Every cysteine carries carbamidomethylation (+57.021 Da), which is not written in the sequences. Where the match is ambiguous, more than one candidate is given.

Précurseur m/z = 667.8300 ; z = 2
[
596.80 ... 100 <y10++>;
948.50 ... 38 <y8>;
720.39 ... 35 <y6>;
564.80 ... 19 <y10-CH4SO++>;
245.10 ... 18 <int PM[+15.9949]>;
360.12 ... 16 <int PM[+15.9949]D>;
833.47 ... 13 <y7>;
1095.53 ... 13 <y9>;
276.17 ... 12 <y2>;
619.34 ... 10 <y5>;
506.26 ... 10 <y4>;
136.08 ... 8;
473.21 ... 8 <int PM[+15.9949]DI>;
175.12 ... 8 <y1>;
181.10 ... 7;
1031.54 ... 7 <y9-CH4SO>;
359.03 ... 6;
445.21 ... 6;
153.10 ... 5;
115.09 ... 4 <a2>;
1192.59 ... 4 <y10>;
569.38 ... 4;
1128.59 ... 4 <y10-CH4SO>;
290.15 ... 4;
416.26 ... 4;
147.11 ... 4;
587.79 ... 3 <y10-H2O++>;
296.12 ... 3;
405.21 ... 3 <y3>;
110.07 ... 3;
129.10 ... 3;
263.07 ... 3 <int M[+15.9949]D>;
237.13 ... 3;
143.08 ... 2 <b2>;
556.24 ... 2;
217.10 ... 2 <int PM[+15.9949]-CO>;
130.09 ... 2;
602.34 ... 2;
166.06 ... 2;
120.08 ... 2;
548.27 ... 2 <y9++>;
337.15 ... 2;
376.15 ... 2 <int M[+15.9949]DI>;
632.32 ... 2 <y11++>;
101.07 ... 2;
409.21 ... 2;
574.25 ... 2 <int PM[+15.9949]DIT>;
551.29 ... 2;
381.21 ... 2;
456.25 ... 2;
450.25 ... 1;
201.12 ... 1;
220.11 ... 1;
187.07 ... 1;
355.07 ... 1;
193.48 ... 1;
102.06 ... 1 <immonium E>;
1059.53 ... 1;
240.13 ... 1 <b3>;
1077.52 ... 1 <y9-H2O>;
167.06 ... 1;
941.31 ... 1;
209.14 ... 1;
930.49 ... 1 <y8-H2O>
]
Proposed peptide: AAPM[+15.9949]DITLTETR [fairly high, 90%]
Modifications: oxidation on M4 | Molecular formula: C55H95N15O21S | Precursor mass error: -7.0 ppm | Bonds covered: 11 of 11 | From protein: C4b-binding protein alpha chain (C4BPA, P04003) | Taxon: Homo sapiens | Measured neutral mass: 1333.645 Da | Residues the ladder does not order: none

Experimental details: Sample organism: Homo sapiens. Fragment ions were generated by HCD.